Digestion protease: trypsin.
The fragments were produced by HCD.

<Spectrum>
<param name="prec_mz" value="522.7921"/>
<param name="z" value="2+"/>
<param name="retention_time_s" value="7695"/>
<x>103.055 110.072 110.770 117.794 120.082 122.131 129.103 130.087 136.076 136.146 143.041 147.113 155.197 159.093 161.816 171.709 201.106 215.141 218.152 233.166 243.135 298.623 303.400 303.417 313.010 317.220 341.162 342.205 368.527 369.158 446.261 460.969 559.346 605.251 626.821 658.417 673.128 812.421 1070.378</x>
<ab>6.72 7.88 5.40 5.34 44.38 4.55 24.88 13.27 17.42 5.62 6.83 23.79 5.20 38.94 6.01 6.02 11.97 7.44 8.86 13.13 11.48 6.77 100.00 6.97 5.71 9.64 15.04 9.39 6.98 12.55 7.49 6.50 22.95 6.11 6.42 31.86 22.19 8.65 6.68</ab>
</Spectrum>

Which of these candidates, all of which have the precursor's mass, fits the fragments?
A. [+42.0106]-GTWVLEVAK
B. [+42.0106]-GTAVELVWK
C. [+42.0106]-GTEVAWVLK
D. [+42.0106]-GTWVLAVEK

Best fit: A
Matched b and y ions by option: 6 for A, 1 for B, 1 for C and 4 for D.

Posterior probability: 99%
Peak assignments: y1-H2O at 129.103; y1-NH3 at 130.087; y1 at 147.113; W immonium at 159.093; y2 at 218.152; y3 at 317.220; internal VLE at 342.205; b3-H2O at 369.158; y4 at 446.261; y5 at 559.346; y6 at 658.417